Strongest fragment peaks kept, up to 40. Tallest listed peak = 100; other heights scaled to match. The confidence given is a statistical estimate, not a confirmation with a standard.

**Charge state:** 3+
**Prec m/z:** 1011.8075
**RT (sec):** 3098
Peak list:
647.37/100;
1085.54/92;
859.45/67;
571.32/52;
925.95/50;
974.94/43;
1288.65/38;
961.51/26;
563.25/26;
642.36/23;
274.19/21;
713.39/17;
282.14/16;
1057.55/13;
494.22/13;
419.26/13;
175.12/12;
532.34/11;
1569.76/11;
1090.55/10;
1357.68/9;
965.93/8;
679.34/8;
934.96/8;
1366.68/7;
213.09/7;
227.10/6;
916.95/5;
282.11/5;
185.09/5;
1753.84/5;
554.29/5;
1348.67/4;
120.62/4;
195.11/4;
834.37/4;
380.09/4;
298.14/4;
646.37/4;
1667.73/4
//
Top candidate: [TMTpro]-NLDPDPEPPSPDS[Phospho]PTETFAAPAEVR
Est. probability: 0.99
Modifications: a TMTpro tag on the N-terminus and phosphorylation on S13 | Elemental formula: C123[13C]7H199N30[15N]2O49P | Theoretical neutral mass: 3032.3977 Da | Error: +1.0 ppm | Explained intensity: 93% | Source protein: Spindlin interactor and repressor of chromatin-binding protein (SPINDOC, Q9BUA3) | Neutral mass: 3032.401 Da
Identified fragments:
* 175.12 = y1
* 185.09 = int PS
* 195.11 = int PP
* 213.09 = int DP
* 227.10 = int PE
* 274.19 = y2
* 282.14 = int PPS
* 298.14 = int PAE
* 380.09 = int PDS[Phospho]
* 419.26 = b1
* 494.22 = int PPSPD
* 532.34 = b2
* 554.29 = y5-NH3
* 571.32 = y5
* 642.36 = y6
* 647.37 = b3
* 679.34 = y13-H3PO4++
* 713.39 = y7
* 834.37 = y15++
* 859.45 = b5
* 925.95 = y18-H3PO4++
* 961.51 = y9
* 965.93 = y18-H2O++
* 974.94 = y18++
* 1057.55 = a7
* 1085.54 = b7
* 1090.55 = y10
* 1288.65 = y12
* 1348.67 = b10-H2O
* 1357.68 = y13-H3PO4
* 1366.68 = b10
* 1569.76 = y15-H3PO4
* 1667.73 = y15
* 1753.84 = y17-H3PO4

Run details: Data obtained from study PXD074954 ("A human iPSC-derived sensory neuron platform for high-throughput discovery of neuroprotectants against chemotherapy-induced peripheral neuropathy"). Organism(s): Homo sapiens. Sample conditions: run type: fraction series; extract: Fe-NTA phosphopeptide enrichment; fraction: 17. Enzyme used for proteolysis: trypsin. Spectra were acquired by HCD fragmentation; the instrument was Orbitrap Ascend.